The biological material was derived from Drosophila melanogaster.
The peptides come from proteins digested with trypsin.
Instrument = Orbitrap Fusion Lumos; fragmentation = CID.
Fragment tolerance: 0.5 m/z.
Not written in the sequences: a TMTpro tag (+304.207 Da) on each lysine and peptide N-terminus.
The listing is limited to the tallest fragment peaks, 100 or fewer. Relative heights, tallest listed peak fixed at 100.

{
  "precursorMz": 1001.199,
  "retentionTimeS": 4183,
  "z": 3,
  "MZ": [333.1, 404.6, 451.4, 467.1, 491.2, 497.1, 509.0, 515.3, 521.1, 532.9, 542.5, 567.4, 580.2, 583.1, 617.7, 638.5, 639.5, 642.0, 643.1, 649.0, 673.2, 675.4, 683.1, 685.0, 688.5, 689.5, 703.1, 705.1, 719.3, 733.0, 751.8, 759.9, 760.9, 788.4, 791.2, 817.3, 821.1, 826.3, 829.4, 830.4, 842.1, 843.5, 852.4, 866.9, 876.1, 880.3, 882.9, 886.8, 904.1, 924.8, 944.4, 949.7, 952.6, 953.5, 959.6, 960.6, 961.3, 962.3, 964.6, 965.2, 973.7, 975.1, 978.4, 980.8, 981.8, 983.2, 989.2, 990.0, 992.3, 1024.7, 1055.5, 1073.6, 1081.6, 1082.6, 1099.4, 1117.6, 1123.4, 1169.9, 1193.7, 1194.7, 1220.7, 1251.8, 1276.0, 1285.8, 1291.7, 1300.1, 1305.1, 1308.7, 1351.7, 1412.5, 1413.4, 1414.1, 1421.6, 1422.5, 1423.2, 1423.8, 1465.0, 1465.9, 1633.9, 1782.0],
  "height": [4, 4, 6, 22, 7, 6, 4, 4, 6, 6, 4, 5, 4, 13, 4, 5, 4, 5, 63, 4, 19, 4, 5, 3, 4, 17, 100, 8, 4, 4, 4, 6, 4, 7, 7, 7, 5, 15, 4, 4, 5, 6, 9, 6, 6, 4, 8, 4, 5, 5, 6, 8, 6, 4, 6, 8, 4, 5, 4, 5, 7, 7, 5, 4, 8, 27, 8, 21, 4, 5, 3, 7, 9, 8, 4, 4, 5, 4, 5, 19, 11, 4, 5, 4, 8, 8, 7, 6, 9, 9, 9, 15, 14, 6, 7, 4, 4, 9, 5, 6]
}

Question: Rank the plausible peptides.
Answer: VYASNNQLGGTQIMFNNGVTHK, confident, 99%

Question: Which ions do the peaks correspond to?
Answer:
451.4  y(1)+
567.4  b(2)+
638.5  b(3)+
689.5  y(3)+
826.3  b(13)++
876.1  y(13)++
882.9  b(14)-H2O++ or b(14)-NH3++
959.6  y(6)+
1073.6  y(7)+
1081.6  b(7)+
1194.7  b(8)+
1220.7  y(8)+
1251.8  b(9)+
1291.7  b(10)-NH3+
1308.7  b(10)+
1351.7  y(9)+
1633.9  b(13)-NH3+
1782.0  b(14)+

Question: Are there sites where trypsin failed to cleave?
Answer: It has none.